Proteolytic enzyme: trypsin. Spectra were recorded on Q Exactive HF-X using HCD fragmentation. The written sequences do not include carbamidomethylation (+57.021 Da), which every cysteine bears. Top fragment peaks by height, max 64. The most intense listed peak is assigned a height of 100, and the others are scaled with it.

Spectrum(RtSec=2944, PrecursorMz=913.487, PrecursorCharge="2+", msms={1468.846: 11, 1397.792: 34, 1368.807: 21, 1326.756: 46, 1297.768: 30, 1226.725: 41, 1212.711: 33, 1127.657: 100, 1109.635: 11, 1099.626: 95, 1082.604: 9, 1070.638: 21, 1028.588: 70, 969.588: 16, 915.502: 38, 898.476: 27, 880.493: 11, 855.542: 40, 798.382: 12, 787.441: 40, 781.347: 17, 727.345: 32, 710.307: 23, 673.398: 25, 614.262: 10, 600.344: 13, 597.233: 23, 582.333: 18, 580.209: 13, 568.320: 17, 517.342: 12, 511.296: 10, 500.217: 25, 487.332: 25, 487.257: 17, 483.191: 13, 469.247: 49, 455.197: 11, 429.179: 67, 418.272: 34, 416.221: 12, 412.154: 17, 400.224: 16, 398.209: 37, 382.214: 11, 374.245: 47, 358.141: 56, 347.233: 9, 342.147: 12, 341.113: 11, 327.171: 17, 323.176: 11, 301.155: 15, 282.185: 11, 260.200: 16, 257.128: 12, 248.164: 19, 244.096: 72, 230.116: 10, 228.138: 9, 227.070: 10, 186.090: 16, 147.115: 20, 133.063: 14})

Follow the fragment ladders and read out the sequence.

The uncharged mass of the precursor at m/z 913.487 (2+) is 1824.959 Da.

y ladder from the C-terminus, baseline water + proton = 19.018:
y1 147.115: +128.097 = K
y2 260.200: +113.085 = L/I
y3 374.245: +114.045 = N
y4 487.332: +113.087 = L/I
y 673.398: +186.066 = a gap that fits W, or A + D, or E + G (order open)
y 787.441: +114.043 = N
y 915.502: +128.061 = Q
y 1028.588: +113.086 = L/I
y 1099.626: +71.038 = A
y 1212.711: +113.085 = L/I
y 1326.756: +114.045 = N
y 1397.792: +71.036 = A
The last y ion falls 428.17 short of MH+, which corresponds to an unresolved gap

Series: b; read from: N-terminus; start: a proton (1.007):
b2 244.096: +243.089 = a gap that fits D + Q, or E + N, or G + W (order open)
b3 358.141: +114.045 = N
b4 429.179: +71.038 = A
b5 500.217: +71.038 = A
b6 614.262: +114.045 = N
b7 727.345: +113.083 = L/I
b8 798.382: +71.037 = A

That gives <243.089>NAANLALQN<186.066>LNLK; these steps do not settle the rest. Mass does not tell L from I, so L stands for either.

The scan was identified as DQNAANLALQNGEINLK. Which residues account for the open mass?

243.089 = DQ (calculated 243.086)
186.066 = GE (calculated 186.064)
The peptide's calculated mass is 1824.933 Da.

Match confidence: 99%
Ion assignments:
* 147.115 = y1
* 260.200 = y2
* 374.245 = y3
* 487.332 = y4
* 673.398 = y6
* 787.441 = y7
* 915.502 = y8
* 1028.588 = y9
* 1099.626 = y10
* 1212.711 = y11
* 1326.756 = y12
* 1397.792 = y13
* 244.096 = b2
* 358.141 = b3
* 429.179 = b4
* 500.217 = b5
* 614.262 = b6
* 727.345 = b7
* 798.382 = b8
* 898.476 = y8-NH3
* 1082.604 = y10-NH3
* 227.070 = b2-NH3
* 341.113 = b3-NH3
* 412.154 = b4-NH3
* 483.191 = b5-NH3
* 597.233 = b6-NH3
* 186.090 = int(NA)
* 228.138 = int(NL)
* 257.128 = int(NAA)
Probable second peptide in the scan: ISVSAAAVGTNPQLVAVTK, 2+, precursor 913.53. Ions: y2 248.164, y3 347.233, y4 418.272, y5 517.342, b7 600.344, y8 855.542, y9 969.588, y10 1070.638, y11 1127.657, y12 1226.725, y13 1297.768, y14 1368.807